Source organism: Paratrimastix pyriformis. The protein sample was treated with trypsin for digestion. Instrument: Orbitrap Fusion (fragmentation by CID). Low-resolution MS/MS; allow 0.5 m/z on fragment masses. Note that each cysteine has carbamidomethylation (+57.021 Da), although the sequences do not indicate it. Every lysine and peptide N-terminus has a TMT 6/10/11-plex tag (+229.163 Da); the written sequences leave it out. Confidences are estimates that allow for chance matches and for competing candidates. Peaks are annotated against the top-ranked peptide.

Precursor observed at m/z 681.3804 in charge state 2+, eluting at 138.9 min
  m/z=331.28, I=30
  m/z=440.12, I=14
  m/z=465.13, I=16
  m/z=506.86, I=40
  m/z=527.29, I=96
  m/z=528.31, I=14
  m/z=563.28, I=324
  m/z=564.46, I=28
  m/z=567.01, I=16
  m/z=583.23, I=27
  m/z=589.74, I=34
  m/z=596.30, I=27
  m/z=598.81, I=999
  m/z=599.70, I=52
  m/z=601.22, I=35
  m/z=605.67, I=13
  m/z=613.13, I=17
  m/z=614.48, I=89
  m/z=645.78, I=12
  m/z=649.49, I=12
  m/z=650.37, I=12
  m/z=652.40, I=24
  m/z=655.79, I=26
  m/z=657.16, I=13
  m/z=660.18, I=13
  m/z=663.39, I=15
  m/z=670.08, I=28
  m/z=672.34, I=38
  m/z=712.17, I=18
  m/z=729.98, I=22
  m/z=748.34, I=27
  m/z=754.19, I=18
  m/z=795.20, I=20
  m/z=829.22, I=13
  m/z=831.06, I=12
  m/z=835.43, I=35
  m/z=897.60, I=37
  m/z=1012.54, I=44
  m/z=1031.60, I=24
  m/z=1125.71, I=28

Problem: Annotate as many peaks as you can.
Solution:
ion	m/z
b1	331.28
b3	527.29
b3 isotope	528.31
b4-H2O	596.30
b4	614.48
parent-H2O++	672.34
y7	748.34
y8	835.43
b7	897.60
b8	1012.54
y10	1031.60
b9	1125.71

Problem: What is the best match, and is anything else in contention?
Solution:
1. TPVSPSVDLAF (confidence 99%)

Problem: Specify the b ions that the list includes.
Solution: b1, b3, b4, b7, b8 and b9.

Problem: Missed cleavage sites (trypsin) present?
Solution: Missed sites: 0.

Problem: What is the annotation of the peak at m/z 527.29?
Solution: You are looking at b3 at m/z 527.29, which corresponds to the first 3 residues (TPV), charge 1+.

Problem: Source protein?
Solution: Cell division control protein 48 E (PAPYR_6990, A0ABQ8UE22), residues 730 to 740.